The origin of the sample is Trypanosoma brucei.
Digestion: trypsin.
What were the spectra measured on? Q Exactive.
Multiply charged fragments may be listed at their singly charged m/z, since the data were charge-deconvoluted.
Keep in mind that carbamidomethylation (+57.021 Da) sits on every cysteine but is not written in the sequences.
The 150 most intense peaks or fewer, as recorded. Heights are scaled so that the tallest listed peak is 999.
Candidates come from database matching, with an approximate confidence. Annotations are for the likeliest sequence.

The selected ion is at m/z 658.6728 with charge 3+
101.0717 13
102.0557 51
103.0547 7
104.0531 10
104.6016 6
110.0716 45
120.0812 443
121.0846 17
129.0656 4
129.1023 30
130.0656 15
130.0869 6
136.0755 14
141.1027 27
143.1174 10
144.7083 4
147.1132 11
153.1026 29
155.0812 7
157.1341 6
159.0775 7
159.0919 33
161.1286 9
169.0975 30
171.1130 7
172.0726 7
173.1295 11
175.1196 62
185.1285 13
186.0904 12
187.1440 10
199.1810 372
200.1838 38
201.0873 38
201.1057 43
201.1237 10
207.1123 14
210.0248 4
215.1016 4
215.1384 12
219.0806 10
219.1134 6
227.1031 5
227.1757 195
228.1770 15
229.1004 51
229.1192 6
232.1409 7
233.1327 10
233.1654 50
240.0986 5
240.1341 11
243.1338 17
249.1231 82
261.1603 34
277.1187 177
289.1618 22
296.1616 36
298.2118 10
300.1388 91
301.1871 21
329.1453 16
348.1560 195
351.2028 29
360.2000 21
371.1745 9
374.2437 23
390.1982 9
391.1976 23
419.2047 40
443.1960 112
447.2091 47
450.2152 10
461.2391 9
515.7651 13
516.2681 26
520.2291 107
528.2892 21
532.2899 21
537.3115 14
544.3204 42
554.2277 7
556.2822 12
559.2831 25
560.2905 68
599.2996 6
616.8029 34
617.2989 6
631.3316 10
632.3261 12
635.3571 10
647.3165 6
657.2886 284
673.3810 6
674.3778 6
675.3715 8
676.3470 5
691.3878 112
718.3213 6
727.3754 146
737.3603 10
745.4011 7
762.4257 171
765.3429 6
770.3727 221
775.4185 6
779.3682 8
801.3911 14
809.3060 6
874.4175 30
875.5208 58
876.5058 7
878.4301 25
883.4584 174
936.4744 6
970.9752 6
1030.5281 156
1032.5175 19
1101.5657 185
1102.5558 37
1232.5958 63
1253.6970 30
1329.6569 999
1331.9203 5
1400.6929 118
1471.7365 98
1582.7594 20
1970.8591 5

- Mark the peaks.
  175.12 [y1] | 232.14 [y2] | 289.16 [y3] | 360.20 [y4] | 520.23 [y5] | 329.15 [y6++] | 770.37 [y7] | 883.46 [y8] | 1030.53 [y9] | 515.77 [y9++] | 1101.57 [y10] | 1232.60 [y11] | 616.80 [y11++] | 1329.66 [y12] | 1400.69 [y13] | 1471.74 [y14] | 874.42 [y16++] | 227.18 [b2] | 374.24 [b3] | 1582.76 [y15-H2O] | 199.18 [a2] | 101.07 [internal AG-CO] | 129.07 [internal AG] | 141.10 [internal AP-CO] | 169.10 [internal AP] | 201.09 [internal EA] | 201.11 [internal PM-CO] | 219.11 [internal AF] | 229.10 [internal PM] | 233.17 [internal LF-CO] | 240.13 [internal AAP] | 249.12 [internal FE-CO] | 261.16 [internal LF] | 277.12 [internal FE] | 300.14 [internal APM] | 348.16 [internal FEA] | 371.17 [internal AAPM] | 447.21 [internal PMAF] | 461.24 [internal LFEA] | 560.29 [internal PMAFL] | 102.06 [imm. E] | 104.05 [imm. M] | 110.07 [imm. H] | 120.08 [imm. F] | 121.08 [imm. F M+1] | 200.18 [a2 M+1] | 228.18 [b2 M+1] | 617.30 [y11++ M+1]

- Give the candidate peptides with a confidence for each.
  LLFEAAPMAFLIHCAGGR
Confidence in the match: firm, 99%
Competing matches: none

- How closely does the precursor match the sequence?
  The mass error is -2.5 ppm, as the calculated m/z is 658.6745.